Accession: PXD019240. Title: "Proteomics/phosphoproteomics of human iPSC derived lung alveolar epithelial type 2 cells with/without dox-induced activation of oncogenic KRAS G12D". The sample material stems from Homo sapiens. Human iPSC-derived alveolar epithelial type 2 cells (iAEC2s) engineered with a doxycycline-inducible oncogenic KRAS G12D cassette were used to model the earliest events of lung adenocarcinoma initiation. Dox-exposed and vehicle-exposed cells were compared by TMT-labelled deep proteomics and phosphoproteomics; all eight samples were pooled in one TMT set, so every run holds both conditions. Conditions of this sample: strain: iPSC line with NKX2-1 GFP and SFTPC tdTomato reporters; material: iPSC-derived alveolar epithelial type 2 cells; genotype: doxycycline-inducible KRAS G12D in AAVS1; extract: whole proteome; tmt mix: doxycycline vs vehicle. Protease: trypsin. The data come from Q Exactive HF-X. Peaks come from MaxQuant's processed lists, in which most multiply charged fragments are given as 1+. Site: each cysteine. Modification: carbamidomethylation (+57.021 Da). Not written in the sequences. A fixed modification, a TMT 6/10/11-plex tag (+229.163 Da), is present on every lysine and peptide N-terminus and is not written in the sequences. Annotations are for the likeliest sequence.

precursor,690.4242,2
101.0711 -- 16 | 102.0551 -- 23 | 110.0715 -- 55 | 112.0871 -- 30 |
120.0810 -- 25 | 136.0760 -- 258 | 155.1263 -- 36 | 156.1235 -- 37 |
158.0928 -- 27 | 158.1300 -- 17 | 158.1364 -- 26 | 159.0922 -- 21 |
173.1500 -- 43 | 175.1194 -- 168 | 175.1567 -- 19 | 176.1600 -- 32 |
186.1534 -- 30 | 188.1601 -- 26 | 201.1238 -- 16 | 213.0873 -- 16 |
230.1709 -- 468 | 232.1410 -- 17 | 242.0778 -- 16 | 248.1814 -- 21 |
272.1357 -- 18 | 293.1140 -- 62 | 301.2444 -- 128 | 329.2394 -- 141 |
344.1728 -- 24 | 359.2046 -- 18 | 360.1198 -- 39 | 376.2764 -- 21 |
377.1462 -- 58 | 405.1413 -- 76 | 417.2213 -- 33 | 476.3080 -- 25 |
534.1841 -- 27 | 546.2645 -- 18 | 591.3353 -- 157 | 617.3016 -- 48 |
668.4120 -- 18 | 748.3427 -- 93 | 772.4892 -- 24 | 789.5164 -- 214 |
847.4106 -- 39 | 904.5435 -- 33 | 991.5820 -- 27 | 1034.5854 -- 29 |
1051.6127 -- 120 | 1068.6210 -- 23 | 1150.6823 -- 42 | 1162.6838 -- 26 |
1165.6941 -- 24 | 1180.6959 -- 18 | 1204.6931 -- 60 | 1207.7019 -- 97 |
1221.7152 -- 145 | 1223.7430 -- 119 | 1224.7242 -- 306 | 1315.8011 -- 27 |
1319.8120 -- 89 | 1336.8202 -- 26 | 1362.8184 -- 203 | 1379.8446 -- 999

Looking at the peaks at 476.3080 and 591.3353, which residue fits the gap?
Gap: 115.0273 | Match: aspartate (D) | Residue mass: 115.0269

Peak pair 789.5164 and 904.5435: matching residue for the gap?
Gap 115.0271: aspartate (D), residue mass 115.0269.

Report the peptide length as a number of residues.
8 residues in total.

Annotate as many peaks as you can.
175.12 (y1); 232.14 (y2); 789.52 (y5); 904.54 (y6); 1051.61 (y7); 329.24 (b1); 476.31 (b2); 591.34 (b3); 158.09 (y1-NH3); 772.49 (y5-NH3); 1034.59 (y7-NH3); 301.24 (a1); 1379.84 (p); 112.09 (imm(R-NH3)); 120.08 (imm(F)); 230.17 (intact tag)

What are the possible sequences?
- VFDVTKGR, very high, 98%

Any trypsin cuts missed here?
1 skipped, after K6.